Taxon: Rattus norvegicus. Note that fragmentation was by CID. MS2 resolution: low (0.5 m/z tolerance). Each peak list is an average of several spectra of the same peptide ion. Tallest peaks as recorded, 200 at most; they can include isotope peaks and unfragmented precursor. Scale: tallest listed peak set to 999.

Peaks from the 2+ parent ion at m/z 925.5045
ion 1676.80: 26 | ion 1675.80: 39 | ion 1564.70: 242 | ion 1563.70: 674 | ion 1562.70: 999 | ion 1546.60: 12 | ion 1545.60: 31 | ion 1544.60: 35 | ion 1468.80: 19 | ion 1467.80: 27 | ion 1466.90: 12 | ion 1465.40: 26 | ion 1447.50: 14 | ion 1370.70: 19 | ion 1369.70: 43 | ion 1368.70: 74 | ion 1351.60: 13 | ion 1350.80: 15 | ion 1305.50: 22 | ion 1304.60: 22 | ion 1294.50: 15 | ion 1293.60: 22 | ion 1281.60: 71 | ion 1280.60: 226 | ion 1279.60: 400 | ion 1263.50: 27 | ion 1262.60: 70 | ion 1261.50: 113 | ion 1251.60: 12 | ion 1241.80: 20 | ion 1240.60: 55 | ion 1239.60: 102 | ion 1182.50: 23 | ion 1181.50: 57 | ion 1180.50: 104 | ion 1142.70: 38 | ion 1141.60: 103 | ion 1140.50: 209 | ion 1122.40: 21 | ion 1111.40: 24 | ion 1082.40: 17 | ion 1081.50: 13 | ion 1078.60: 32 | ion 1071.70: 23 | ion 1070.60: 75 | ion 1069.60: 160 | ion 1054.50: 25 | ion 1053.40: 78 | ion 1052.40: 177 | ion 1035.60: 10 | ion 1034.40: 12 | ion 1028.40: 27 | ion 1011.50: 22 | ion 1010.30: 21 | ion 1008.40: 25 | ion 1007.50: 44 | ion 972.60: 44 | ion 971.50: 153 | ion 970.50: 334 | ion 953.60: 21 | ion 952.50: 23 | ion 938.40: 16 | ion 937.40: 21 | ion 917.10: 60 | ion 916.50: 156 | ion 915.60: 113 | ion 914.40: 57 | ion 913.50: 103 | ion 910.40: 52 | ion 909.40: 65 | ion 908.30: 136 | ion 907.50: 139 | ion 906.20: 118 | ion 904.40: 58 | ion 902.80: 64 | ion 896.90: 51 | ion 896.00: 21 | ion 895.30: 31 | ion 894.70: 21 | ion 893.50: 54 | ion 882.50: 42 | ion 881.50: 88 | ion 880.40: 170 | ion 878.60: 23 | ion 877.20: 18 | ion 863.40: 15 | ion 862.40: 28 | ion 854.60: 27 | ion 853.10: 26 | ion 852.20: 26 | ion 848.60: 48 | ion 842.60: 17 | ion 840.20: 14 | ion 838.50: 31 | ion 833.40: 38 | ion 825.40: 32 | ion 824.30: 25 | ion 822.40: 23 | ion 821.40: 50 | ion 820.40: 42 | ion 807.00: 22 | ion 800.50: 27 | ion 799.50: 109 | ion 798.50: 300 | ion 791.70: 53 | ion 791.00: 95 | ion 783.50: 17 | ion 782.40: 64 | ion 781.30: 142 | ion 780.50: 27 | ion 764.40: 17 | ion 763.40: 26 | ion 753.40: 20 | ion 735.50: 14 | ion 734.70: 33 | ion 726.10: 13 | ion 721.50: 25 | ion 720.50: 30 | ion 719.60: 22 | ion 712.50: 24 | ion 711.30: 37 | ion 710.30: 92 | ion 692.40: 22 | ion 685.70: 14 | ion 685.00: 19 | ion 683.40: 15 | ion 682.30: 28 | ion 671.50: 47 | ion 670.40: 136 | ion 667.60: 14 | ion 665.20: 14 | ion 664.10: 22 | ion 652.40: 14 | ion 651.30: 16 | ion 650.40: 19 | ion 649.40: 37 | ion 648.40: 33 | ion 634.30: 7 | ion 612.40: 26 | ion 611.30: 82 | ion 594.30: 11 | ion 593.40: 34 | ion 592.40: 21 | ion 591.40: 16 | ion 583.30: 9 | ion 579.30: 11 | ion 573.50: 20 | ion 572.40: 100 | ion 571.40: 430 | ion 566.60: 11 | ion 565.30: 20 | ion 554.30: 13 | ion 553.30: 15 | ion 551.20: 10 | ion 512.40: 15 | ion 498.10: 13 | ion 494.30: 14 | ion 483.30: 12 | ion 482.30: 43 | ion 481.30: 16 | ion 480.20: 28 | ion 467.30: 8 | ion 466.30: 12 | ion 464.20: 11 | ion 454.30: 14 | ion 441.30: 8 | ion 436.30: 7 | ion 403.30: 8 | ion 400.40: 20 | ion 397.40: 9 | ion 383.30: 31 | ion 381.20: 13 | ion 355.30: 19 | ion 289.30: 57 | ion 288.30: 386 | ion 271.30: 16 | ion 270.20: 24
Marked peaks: y2 at 288.30; y5 at 571.40; y6 at 670.40; y7 at 798.50; y8 at 913.50; y9 at 970.50; y10 at 1069.60; y11 at 1140.50; y12 at 1239.60; y13 at 1368.70; y14 at 1467.80; y15^2 at 791.00; b4 at 383.30; b5 at 482.30; b6 at 611.30; b7 at 710.30; b8 at 781.30; b9 at 880.40; b10 at 937.40; b11 at 1052.40; b12 at 1180.50; b13 at 1279.60; b16 at 1562.70; b17 at 1675.80; y7-18 at 780.50; y9-18 at 952.50; b7-18 at 692.40; b8-18 at 763.40; b9-18 at 862.40; b13-18 at 1261.50; a7 at 682.30; precursor-18^2 at 916.50; b5 13C at 483.30; y5 13C at 572.40; b6 13C at 612.40; y6 13C at 671.50; b7 13C at 711.30; b8 13C at 782.40; y7 13C at 799.50; b9-18 13C at 863.40; b9 13C at 881.50; y8 13C at 914.40; b10 13C at 938.40; y9 13C at 971.50; b11 13C at 1053.40; y10 13C at 1070.60; y11 13C at 1141.60; b12 13C at 1181.50; y12 13C at 1240.60; b13 13C at 1280.60; y13 13C at 1369.70; y14 13C at 1468.80; b16 13C at 1563.70; b17 13C at 1676.80
Call: PGDIVEVAVGDKVPADLR
Confidence in the match: 0.50
Lower-ranked matches: PGDIVEVAVGDKVPADIR (confidence 0.50)
The I/L forms fit the peaks equally well.